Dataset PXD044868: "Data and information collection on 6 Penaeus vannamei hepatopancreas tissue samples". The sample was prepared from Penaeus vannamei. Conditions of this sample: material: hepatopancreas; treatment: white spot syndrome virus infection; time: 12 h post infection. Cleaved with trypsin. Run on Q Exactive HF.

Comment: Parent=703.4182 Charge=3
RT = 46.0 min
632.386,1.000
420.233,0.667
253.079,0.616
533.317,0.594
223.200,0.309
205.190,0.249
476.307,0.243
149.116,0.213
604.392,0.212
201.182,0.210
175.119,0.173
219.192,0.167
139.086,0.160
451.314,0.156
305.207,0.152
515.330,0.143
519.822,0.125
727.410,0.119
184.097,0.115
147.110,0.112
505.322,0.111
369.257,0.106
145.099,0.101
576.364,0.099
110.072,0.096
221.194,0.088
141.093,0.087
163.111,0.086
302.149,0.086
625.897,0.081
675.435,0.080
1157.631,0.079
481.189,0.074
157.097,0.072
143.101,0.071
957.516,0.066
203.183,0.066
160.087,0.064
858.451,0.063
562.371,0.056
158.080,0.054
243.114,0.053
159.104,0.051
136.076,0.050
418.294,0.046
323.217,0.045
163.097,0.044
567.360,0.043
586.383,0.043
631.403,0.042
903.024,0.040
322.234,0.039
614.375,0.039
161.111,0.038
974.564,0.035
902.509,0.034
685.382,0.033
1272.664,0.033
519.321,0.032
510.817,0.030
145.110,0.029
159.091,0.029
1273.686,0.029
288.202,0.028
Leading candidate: (+304.21)-K(+304.21)VDSIVMPDLNLR
How sure: firm
Alternatives: nothing close
Chemical formula: C79[13C]14H162N24[15N]2O26S; Calculated mass: 2107.2285 Da; Mass error: +2.0 ppm; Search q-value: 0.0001; From protein: Ankyrin repeat and FYVE domain-containing protein 1 (C7M84_020834, A0A423SAZ8); Location: 570-582; Precursor neutral mass: 2107.233 Da; Residues the ladder does not order: P8-D9, L10-N11
Annotated peaks:
y1: 175.119
y2: 288.202
y4: 515.330
y6: 727.410
y7: 858.451
y8: 957.516
y10: 1157.631
y11: 1272.664
b1²⁺: 369.257
b3²⁺: 476.307
b4²⁺: 519.822
b5²⁺: 576.364
b6²⁺: 625.897
b4-H2O²⁺: 510.817
b5-H2O²⁺: 567.360
b11-NH3²⁺: 902.509